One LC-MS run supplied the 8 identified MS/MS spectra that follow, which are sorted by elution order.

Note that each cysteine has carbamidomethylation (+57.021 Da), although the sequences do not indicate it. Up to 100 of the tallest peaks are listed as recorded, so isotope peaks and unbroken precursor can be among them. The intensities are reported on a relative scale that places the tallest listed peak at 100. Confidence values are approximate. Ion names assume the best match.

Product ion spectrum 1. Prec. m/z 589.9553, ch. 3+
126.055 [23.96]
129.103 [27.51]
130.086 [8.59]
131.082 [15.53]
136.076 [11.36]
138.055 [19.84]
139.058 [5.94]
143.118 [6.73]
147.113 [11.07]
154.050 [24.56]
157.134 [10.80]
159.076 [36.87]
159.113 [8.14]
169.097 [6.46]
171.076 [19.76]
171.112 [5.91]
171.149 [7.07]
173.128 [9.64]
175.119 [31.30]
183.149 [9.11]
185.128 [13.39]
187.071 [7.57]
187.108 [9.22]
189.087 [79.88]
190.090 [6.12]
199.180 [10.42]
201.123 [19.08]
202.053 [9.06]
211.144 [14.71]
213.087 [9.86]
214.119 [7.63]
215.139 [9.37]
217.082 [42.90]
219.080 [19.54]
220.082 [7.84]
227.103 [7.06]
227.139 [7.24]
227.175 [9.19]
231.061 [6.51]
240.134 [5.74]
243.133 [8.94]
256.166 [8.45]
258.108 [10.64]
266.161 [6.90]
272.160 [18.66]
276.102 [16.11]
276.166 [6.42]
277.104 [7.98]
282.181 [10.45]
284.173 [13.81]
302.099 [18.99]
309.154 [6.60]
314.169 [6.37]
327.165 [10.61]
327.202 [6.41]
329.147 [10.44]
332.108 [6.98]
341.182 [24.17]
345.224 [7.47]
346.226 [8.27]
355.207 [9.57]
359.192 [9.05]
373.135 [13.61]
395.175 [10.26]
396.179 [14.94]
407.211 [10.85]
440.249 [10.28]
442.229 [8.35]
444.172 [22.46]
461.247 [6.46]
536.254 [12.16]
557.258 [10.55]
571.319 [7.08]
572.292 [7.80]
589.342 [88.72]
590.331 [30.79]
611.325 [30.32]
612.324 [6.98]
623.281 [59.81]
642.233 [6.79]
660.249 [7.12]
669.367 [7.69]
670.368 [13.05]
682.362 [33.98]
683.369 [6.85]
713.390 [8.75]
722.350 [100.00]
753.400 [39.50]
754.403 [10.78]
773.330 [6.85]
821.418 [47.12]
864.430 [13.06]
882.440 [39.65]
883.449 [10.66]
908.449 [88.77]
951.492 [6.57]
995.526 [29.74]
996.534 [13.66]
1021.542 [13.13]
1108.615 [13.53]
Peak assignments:
- y1 +K, 147.113
- y2 +H, 284.173
- y3 +A, 355.207
- y6 +GAQ, 611.325
- y7 +A, 682.362
- y8 +A, 753.400
- y9 +E, 882.440
- y10 +L, 995.526
- y11 +L, 1108.615
- b2 +SE, 217.082
- b3 +D, 332.108
- b7, 660.249
- b8 +L, 773.330
- y1-H2O, 129.103
- y1-NH3, 130.086
- y2-H2O, 266.161
- y9-H2O, 864.430
- b7-H2O, 642.233
- a2, 189.087
- internal-AAA, 214.119
- internal-AAL, 256.166
- internal-DAA, 258.108
- internal-DDA, 302.099
- internal-LEA, 314.169
- internal-AAAL, 327.202
- internal-DAAA, 329.147
- internal-DDAA, 373.135
- a2 iso1, 190.090
- y6 iso1, 612.324
- y7 iso1, 683.369
- y8 iso1, 754.403
- y9 iso1, 883.449
- y10 iso1, 996.534
First choice: SEDDAAALLEAAGAQAHK
Confidence: almost certain, 99%
Bonds covered: 11 of 17; Residues whose order the peaks leave open: S1-E2, D4-A7, G13-Q15
Likely interfering peptide: SALSVVSEMTR, 2+, precursor 590.31. Ions: b2 159.076, y1 175.119, b3 272.160, y2 276.166, b4 359.192, y5 623.281, y6 722.350, y7 821.418, y8 908.449

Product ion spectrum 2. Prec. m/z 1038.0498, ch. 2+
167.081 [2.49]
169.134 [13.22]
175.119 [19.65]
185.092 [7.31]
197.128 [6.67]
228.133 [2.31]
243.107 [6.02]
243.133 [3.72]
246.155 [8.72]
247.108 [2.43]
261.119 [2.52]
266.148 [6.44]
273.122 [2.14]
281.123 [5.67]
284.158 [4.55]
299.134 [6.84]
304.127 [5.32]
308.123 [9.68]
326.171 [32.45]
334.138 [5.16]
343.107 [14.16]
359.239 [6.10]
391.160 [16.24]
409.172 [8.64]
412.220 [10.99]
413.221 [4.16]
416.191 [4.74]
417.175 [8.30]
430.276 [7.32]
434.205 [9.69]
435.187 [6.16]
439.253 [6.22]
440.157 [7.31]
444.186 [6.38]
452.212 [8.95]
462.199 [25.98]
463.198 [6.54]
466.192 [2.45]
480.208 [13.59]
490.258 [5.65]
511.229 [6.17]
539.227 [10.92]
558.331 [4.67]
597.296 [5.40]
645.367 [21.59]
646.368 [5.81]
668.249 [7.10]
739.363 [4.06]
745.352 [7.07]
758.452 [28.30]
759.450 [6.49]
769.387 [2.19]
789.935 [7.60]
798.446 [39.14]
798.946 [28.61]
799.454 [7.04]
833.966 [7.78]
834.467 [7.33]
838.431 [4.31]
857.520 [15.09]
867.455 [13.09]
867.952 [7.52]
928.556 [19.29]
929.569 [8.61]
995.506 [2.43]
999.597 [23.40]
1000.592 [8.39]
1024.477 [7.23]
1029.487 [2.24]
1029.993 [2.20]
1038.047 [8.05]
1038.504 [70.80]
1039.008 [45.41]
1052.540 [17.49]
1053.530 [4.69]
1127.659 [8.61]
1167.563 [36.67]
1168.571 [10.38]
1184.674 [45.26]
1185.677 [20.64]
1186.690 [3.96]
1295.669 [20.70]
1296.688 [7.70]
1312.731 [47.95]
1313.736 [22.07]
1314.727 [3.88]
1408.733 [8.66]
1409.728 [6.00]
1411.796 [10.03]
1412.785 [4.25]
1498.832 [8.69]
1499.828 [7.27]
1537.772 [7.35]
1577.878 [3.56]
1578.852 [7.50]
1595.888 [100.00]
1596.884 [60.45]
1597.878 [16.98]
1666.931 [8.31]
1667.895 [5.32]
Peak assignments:
- y1 +R, 175.119
- y2 +A, 246.155
- y3 +L, 359.239
- y4 +A, 430.276
- y5 +Q, 558.331
- y6 +S, 645.367
- y7 +I, 758.452
- y8 +V, 857.520
- y9 +A, 928.556
- y10 +A, 999.597
- y11 +Q, 1127.659
- y12 +G, 1184.674
- y13 +Q, 1312.731
- y14 +V, 1411.796
- y15 +S, 1498.832
- y16 +P, 1595.888
- y16++, 798.446
- y17 +A, 1666.931
- y17++, 833.966
- b3 +SGY, 308.123
- b4 +T, 409.172
- b5 +A, 480.208
- y16-H2O, 1577.878
- y16-NH3, 1578.852
- y16-NH3++, 789.935
- b4-H2O, 391.160
- b5-H2O, 462.199
- b8-H2O, 745.352
- a5, 452.212
- p++, 1038.047
- internal-PS-H2O, 167.081
- internal-PS, 185.092
- internal-VQ, 228.133
- internal-PSV-H2O, 266.148
- internal-PSV, 284.158
- internal-PSVQ, 412.220
- internal-PSVQGQ, 597.296
- internal-PSVQ iso1, 413.221
- b5-H2O iso1, 463.198
- y6 iso1, 646.368
- y7 iso1, 759.450
- y16++ iso1, 798.946
- y16++ iso2, 799.454
- y17++ iso1, 834.467
- y10 iso1, 1000.592
- y12 iso1, 1185.677
- y12 iso2, 1186.690
- y13 iso1, 1313.736
- y15 iso1, 1499.828
- y16 iso1, 1596.884
- y16 iso2, 1597.878
First choice: SGYTAPSVQGQAAVISQALAR
Confidence: almost certain, 99%
Bonds covered: 18 of 20; Residues whose order the peaks leave open: S1-Y3

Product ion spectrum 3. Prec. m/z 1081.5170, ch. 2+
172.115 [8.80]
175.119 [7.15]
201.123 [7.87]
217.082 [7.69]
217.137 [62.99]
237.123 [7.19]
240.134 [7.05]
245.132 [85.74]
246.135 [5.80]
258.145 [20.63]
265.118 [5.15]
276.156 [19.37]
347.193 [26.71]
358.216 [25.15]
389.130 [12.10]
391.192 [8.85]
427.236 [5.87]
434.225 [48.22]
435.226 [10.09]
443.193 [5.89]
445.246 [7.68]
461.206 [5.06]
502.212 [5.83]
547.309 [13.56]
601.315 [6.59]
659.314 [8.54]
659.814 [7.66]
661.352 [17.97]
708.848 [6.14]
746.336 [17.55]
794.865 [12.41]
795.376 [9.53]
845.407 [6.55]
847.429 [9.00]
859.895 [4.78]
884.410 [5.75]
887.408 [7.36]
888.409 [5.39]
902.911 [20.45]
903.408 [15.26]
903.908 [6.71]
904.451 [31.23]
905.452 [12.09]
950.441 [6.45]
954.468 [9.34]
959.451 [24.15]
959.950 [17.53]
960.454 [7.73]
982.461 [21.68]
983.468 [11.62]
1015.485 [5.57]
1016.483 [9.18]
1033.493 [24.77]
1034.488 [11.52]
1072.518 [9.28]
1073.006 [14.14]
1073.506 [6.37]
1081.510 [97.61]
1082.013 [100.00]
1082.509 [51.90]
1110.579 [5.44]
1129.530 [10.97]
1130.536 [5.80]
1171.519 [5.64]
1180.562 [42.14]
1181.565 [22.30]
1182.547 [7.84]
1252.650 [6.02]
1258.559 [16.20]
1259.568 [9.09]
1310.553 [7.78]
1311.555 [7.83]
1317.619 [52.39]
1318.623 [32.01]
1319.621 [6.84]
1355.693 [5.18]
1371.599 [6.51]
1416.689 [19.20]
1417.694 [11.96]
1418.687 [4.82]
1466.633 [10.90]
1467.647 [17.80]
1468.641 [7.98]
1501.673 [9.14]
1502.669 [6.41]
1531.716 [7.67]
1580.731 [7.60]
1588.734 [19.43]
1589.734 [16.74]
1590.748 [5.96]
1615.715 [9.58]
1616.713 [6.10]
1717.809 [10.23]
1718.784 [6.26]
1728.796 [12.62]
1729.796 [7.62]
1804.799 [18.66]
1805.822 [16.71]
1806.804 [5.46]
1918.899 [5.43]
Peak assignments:
- y2 +EK, 276.156
- y3 +A, 347.193
- y4 +S, 434.225
- y5 +L, 547.309
- y6 +N, 661.352
- y7 +W, 847.429
- y8 +G, 904.451
- y9 +E, 1033.493
- y10 +F, 1180.562
- y11 +H, 1317.619
- y11++, 659.314
- y12 +V, 1416.689
- y12++, 708.848
- y13 +D, 1531.716
- y14 +G, 1588.734
- y14++, 794.865
- y16 +SE, 1804.799
- y16++, 902.911
- y17++ +L, 959.451
- b2 +ML, 245.132
- b3 +L, 358.216
- b4 +S, 445.246
- b7 +EGD, 746.336
- b8 +V, 845.407
- b9 +H, 982.461
- b10 +F, 1129.530
- b13 +EGW, 1501.673
- b14 +N, 1615.715
- b15 +L, 1728.796
- y2-H2O, 258.145
- y9-H2O, 1015.485
- y17-H2O++, 950.441
- b4-H2O, 427.236
- a2, 217.137
- a9, 954.468
- p-H2O++, 1072.518
- p-NH3++, 1073.006
- p++, 1081.510
- internal-LS, 201.123
- internal-SE, 217.082
- internal-SEGD, 389.130
- b2 iso1, 246.135
- y4 iso1, 435.226
- y11++ iso1, 659.814
- y16++ iso1, 903.408
- y16++ iso2, 903.908
- y8 iso1, 905.452
- y17++ iso1, 959.950
- y17++ iso2, 960.454
- b9 iso1, 983.468
- y9 iso1, 1034.488
- p-NH3++ iso1, 1073.506
- p++ iso1, 1082.013
- p++ iso2, 1082.509
- b10 iso1, 1130.536
- y10 iso1, 1181.565
- y11 iso1, 1318.623
- y11 iso2, 1319.621
- y12 iso1, 1417.694
- y12 iso2, 1418.687
- b13 iso1, 1502.669
- y14 iso1, 1589.734
- y14 iso2, 1590.748
- b14 iso1, 1616.713
- b15 iso1, 1729.796
First choice: MLLSEGDVHFEGWNLSAEK
Confidence: almost certain, 99%
Bonds covered: 16 of 18; Residues whose order the peaks leave open: M1-L2, E18-K19
Likely interfering peptide: TYTDTIGVEYMHMLDSER, 2+, precursor 1080.98. Ions: y1 175.119, b2 265.118, y3 391.192, y7 887.408, y10 1310.553, y12 1466.633

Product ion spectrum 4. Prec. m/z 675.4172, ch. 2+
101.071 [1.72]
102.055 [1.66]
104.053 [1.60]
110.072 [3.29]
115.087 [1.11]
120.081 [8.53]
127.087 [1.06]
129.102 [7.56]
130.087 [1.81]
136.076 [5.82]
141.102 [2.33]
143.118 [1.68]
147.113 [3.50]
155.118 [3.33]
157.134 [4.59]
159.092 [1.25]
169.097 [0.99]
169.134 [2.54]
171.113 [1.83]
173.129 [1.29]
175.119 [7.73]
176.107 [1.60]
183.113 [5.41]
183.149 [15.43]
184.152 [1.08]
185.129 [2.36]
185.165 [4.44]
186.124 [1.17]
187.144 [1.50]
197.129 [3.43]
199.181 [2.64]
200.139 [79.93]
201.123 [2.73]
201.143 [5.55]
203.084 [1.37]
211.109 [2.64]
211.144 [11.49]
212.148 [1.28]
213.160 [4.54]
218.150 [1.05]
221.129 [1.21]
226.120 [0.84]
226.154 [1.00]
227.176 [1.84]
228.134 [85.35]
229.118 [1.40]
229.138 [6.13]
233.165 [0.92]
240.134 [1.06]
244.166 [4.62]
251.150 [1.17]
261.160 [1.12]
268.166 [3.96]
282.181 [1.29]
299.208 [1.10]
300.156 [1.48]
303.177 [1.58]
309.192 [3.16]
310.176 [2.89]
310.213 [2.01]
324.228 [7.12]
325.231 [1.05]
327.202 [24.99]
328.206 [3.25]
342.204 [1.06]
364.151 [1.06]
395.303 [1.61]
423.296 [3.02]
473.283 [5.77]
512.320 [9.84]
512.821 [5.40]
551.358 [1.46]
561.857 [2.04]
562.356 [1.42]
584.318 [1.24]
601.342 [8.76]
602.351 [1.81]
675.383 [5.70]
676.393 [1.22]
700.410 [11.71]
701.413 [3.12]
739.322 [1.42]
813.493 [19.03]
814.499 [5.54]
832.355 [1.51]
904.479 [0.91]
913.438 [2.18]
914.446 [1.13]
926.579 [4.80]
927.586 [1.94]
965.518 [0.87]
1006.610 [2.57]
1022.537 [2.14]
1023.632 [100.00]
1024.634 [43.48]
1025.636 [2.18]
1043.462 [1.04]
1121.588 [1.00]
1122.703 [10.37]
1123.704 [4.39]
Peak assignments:
- y1 +R, 175.119
- y2 +Q, 303.177
- y4 +GL, 473.283
- y5 +Q, 601.342
- y6 +V, 700.410
- y7 +L, 813.493
- y8 +I, 926.579
- y9 +P, 1023.632
- y9++, 512.320
- y10 +V, 1122.703
- y10++, 561.857
- b2 +NI, 228.134
- b3 +V, 327.202
- y5-NH3, 584.318
- y9-NH3, 1006.610
- b2-NH3, 211.109
- b3-H2O, 309.192
- b3-NH3, 310.176
- a2, 200.139
- a3, 299.208
- internal-GL-CO, 143.118
- internal-VP-CO, 169.134
- internal-GL, 171.113
- internal-PI-CO, 183.149
- internal-IV-CO, 185.165
- internal-VP, 197.129
- internal-IL-CO, 199.181
- internal-PI, 211.144
- internal-IV, 213.160
- internal-IL, 227.176
- internal-IVP, 310.213
- internal-PIL, 324.228
- internal-IVPI, 423.296
- internal-PILVQ, 551.358
- Q immonium, 101.071
- internal-PI-CO iso1, 184.152
- a2 iso1, 201.143
- internal-PI iso1, 212.148
- b2 iso1, 229.138
- internal-PIL iso1, 325.231
- b3 iso1, 328.206
- y9++ iso1, 512.821
- y10++ iso1, 562.356
- y5 iso1, 602.351
- y6 iso1, 701.413
- y7 iso1, 814.499
- y8 iso1, 927.586
- y9 iso1, 1024.634
- y9 iso2, 1025.636
- y10 iso1, 1123.704
First choice: NIVPILVQGLQR
Confidence: almost certain, 99%
Bonds covered: 9 of 11; Residues whose order the peaks leave open: N1-I2, G9-L10

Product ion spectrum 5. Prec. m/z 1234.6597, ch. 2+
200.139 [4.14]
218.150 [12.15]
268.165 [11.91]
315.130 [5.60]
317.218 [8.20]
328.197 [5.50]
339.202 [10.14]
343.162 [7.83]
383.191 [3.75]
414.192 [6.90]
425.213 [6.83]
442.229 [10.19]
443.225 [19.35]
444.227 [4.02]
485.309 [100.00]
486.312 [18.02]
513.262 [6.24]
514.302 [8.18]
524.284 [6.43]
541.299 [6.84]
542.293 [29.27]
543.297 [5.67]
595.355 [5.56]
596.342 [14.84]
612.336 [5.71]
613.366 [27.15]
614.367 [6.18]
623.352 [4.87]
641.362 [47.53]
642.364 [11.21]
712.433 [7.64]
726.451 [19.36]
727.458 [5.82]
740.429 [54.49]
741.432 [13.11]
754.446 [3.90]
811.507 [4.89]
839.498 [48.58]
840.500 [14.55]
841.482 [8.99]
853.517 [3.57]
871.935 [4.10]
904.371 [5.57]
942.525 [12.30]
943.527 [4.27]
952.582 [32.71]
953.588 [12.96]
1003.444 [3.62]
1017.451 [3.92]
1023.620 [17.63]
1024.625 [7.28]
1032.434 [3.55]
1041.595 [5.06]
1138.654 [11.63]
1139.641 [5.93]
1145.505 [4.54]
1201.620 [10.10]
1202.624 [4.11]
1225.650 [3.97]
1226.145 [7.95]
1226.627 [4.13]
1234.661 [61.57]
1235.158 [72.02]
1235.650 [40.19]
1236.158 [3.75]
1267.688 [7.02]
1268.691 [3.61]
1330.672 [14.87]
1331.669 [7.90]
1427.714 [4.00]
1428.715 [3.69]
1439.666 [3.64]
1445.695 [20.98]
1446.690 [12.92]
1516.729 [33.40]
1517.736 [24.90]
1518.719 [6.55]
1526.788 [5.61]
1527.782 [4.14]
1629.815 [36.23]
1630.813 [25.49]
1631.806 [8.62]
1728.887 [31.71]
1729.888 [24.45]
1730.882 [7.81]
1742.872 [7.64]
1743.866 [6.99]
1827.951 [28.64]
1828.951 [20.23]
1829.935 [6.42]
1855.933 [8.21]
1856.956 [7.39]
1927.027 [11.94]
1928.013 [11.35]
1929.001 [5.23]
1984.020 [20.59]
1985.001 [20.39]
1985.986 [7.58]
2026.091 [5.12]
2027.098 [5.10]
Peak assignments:
- y2 +AK, 218.150
- y3 +V, 317.218
- y5 +PA, 485.309
- y6 +Q, 613.366
- y7 +L, 726.451
- y8 +D, 841.482
- y9 +T, 942.525
- y10 +V, 1041.595
- y11 +C, 1201.620
- y12 +E, 1330.672
- y13 +D, 1445.695
- y14 +A, 1516.729
- y15 +L, 1629.815
- y16 +V, 1728.887
- y17 +V, 1827.951
- y18 +V, 1927.027
- y19 +V, 2026.091
- b2 +KA, 200.139
- b4 +GA, 328.197
- b5 +D, 443.225
- b6 +V, 542.293
- b7 +V, 641.362
- b8 +V, 740.429
- b9 +V, 839.498
- b10 +L, 952.582
- b11 +A, 1023.620
- b12 +D, 1138.654
- b13 +E, 1267.688
- b14 +C, 1427.714
- b15 +V, 1526.788
- b17 +TD, 1742.872
- b17++, 871.935
- b18 +L, 1855.933
- b19 +Q, 1984.020
- y6-NH3, 596.342
- b5-H2O, 425.213
- b6-H2O, 524.284
- b7-H2O, 623.352
- a6, 514.302
- a8, 712.433
- a9, 811.507
- p-H2O++, 1225.650
- p-NH3++, 1226.145
- p++, 1234.661
- internal-PAV, 268.165
- internal-AGAD, 315.130
- internal-LQP, 339.202
- internal-GADV, 343.162
- b5 iso1, 444.227
- y5 iso1, 486.312
- b6 iso1, 543.297
- y6 iso1, 614.367
- b7 iso1, 642.364
- y7 iso1, 727.458
- b8 iso1, 741.432
- b9 iso1, 840.500
- y9 iso1, 943.527
- b10 iso1, 953.588
- b11 iso1, 1024.625
- y11 iso1, 1202.624
- p++ iso1, 1235.158
- p++ iso2, 1235.650
- p++ iso3, 1236.158
- b13 iso1, 1268.691
- y12 iso1, 1331.669
- b14 iso1, 1428.715
- y13 iso1, 1446.690
- y14 iso1, 1517.736
- b15 iso1, 1527.782
- y15 iso1, 1630.813
- y15 iso2, 1631.806
- y16 iso1, 1729.888
- y16 iso2, 1730.882
- b17 iso1, 1743.866
- y17 iso1, 1828.951
- y19 iso1, 2027.098
First choice: KAGADVVVVLADECVTDLQPAVAK
Confidence: almost certain, 99%
Bonds covered: 19 of 23; Residues whose order the peaks leave open: K1-A2, G3-A4, P20-A21, A23-K24

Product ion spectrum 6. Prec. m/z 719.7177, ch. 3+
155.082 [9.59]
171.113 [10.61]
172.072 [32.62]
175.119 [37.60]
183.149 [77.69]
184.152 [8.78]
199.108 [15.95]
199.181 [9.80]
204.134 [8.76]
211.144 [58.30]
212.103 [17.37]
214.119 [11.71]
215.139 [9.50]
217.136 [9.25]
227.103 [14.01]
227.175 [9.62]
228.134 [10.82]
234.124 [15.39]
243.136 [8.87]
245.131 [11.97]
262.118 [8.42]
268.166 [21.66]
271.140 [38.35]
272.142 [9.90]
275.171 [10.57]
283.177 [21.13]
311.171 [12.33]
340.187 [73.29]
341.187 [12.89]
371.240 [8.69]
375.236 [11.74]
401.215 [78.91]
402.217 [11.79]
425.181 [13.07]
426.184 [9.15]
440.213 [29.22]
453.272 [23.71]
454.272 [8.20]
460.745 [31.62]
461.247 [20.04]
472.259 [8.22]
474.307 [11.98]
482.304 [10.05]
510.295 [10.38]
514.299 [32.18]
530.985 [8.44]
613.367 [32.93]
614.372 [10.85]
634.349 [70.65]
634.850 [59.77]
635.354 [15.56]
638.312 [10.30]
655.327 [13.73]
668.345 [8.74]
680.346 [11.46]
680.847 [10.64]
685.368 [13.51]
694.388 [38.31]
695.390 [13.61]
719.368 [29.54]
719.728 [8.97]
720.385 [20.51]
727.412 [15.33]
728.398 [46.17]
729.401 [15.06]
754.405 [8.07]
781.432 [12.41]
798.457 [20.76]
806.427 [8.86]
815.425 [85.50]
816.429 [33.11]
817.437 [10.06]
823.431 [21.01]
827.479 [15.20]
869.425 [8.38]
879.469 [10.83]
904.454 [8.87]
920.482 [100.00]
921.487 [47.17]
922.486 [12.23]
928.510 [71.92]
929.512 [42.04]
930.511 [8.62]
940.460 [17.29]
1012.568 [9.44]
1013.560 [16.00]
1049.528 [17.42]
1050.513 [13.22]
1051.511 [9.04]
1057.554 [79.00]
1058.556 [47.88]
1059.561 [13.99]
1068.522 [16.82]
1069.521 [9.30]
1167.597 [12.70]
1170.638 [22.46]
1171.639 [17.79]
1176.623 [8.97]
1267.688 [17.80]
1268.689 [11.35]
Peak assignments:
- y1 +R, 175.119
- y3 +VT, 375.236
- y4 +V, 474.307
- y6 +GY, 694.388
- y7 +E, 823.431
- y8 +P, 920.482
- y8++, 460.745
- y9 +E, 1049.528
- y13++, 680.346
- y19++, 1013.560
- b2 +ML, 245.131
- b4 +LN, 472.259
- b6 +VN, 685.368
- b7 +I, 798.457
- b6-NH3, 668.345
- b7-NH3, 781.432
- a2, 217.136
- internal-PGG, 212.103
- internal-GGV, 214.119
- internal-PGGV, 311.171
- internal-PGGVE, 440.213
- y8++ iso1, 461.247
- y13++ iso1, 680.847
- y6 iso1, 695.390
- y8 iso1, 921.487
- y8 iso2, 922.486
First choice: MLLNVNIPGGVEPEGYVVTR
Confidence: almost certain, 99%
Bonds covered: 12 of 19; Residues whose order the peaks leave open: L3-N4, V5-N6, P8-V11, G15-Y16, V18-T19
Likely interfering peptide: GLPLELSDVLPER, 2+, precursor 719.40. Ions: b2 171.113, b3 268.166, y3 401.215, b5 510.295, y4 514.299, y5 613.367, y6 728.398, y7 815.425, y8 928.510, y9 1057.554, y10 1170.638, y11 1267.688

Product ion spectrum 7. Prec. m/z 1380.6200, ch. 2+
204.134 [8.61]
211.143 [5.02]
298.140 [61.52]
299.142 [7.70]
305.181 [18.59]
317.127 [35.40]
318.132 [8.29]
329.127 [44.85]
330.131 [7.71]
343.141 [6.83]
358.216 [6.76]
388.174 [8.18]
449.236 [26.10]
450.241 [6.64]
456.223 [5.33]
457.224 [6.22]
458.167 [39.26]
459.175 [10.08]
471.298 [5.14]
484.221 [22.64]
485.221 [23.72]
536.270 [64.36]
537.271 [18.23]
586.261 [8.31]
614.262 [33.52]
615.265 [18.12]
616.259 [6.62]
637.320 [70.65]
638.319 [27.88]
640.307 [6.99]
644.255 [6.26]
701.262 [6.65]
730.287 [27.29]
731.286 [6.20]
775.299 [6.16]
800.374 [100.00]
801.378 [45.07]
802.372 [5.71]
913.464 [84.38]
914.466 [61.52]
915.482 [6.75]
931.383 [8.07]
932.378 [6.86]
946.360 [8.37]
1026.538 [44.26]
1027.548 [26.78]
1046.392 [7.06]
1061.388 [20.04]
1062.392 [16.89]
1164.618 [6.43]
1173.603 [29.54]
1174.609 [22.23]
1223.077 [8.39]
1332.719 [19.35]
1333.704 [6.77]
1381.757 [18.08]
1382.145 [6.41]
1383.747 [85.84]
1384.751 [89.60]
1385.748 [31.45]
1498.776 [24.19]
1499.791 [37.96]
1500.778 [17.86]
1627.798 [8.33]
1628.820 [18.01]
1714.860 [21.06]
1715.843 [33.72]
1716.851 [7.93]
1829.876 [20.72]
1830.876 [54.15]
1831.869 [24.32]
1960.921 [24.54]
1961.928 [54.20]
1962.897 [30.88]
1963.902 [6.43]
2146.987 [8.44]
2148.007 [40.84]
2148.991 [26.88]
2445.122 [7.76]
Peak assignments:
- y2 +GK, 204.134
- y3 +T, 305.181
- y5 +GS, 449.236
- y6 +S, 536.270
- y7 +T, 637.320
- y8 +Y, 800.374
- y9 +L, 913.464
- y10 +I, 1026.538
- y11 +F, 1173.603
- y13 +PL, 1383.747
- y14 +D, 1498.776
- y15 +E, 1627.798
- y16 +S, 1714.860
- y17 +D, 1829.876
- y19 +WM, 2146.987
- b3 +GVC, 317.127
- b5 +PA, 485.221
- b6 +E, 614.262
- b8 +WM, 931.383
- b9 +D, 1046.392
- b17, 1960.921
- a5, 457.224
- a6, 586.261
- internal-PL, 211.143
- internal-PAE, 298.140
- internal-CPA, 329.127
- internal-CPAE, 458.167
- internal-PLFI, 471.298
- internal-PAEW, 484.221
- internal-PAEWMD, 730.287
- internal-PAE iso1, 299.142
- b3 iso1, 318.132
- internal-CPA iso1, 330.131
- y5 iso1, 450.241
- internal-CPAE iso1, 459.175
- y6 iso1, 537.271
- b6 iso1, 615.265
- y7 iso1, 638.319
- internal-PAEWMD iso1, 731.286
- y8 iso1, 801.378
- y9 iso1, 914.466
- b8 iso1, 932.378
- y10 iso1, 1027.548
- y11 iso1, 1174.609
- y13 iso1, 1384.751
- y13 iso2, 1385.748
- y14 iso1, 1499.791
- b17 iso1, 1961.928
First choice: GVCPAEWMDSEDPLFILYTSGSTGK
Confidence: highly likely, 90%
Bonds covered: 17 of 24; Residues whose order the peaks leave open: G1-C3, P4-A5, W7-M8, P13-L14, G21-S22, G24-K25

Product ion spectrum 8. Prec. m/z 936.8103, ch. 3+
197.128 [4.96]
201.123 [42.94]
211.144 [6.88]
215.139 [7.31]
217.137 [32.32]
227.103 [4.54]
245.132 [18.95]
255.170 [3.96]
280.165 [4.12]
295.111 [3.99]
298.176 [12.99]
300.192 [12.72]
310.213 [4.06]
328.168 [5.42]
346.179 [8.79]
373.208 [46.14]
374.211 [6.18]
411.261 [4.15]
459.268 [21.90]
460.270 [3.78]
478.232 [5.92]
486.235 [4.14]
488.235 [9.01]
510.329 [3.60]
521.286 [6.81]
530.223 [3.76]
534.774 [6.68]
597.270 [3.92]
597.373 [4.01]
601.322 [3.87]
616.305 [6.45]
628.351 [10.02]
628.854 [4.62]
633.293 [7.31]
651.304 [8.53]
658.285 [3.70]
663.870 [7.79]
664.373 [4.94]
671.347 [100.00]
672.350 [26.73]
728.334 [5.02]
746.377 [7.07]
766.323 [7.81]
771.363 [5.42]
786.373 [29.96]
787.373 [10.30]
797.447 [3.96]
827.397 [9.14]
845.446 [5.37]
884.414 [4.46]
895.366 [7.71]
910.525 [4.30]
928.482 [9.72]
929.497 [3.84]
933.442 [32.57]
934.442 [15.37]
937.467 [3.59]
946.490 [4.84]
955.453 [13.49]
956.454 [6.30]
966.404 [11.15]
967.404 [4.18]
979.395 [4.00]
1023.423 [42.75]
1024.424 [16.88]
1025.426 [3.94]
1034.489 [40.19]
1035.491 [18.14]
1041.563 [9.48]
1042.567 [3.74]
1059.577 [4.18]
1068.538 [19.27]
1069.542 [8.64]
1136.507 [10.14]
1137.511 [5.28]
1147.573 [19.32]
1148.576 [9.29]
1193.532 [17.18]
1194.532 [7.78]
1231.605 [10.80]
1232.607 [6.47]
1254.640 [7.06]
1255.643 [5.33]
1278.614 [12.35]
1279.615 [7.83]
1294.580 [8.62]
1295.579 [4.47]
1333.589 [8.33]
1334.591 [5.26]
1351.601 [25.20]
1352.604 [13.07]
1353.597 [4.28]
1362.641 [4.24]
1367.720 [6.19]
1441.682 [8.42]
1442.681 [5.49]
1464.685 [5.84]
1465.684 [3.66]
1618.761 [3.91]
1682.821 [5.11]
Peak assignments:
- y3 +PEK, 373.208
- y4 +D, 488.235
- y5 +Y, 651.304
- y6 +D, 766.323
- y7 +E, 895.366
- y8 +A, 966.404
- y9 +G, 1023.423
- y10 +I, 1136.507
- y11 +G, 1193.532
- y11++, 597.270
- y12 +T, 1294.580
- y13 +G, 1351.601
- y14 +L, 1464.685
- b2 +ML, 245.132
- b3 +T, 346.179
- b6 +SAE, 633.293
- b7 +I, 746.377
- b8 +V, 845.446
- b9 +T, 946.490
- b10 +L, 1059.577
- y13-H2O, 1333.589
- y16-H2O, 1618.761
- b3-H2O, 328.168
- b5-H2O, 486.235
- b9-H2O, 928.482
- b10-H2O, 1041.563
- a2, 217.137
- y3 iso1, 374.211
- y8 iso1, 967.404
- y9 iso1, 1024.424
- y9 iso2, 1025.426
- b10-H2O iso1, 1042.567
- y10 iso1, 1137.511
- y11 iso1, 1194.532
- y12 iso1, 1295.579
- y13-H2O iso1, 1334.591
- y13 iso1, 1352.604
- y13 iso2, 1353.597
- y14 iso1, 1465.684
First choice: MLTSAEIVTLITALGTGIGAEDYDPEK
Confidence: almost certain, 99%
Bonds covered: 19 of 26; Residues whose order the peaks leave open: M1-L2, S4-E6, I11-A13, P25-K27

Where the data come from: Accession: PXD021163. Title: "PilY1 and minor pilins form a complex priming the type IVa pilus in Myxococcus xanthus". The analysed material came from Myxococcus xanthus DK 1622. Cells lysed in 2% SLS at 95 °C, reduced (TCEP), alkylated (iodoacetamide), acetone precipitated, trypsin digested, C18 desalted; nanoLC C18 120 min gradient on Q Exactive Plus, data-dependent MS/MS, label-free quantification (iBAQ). enzyme=trypsin.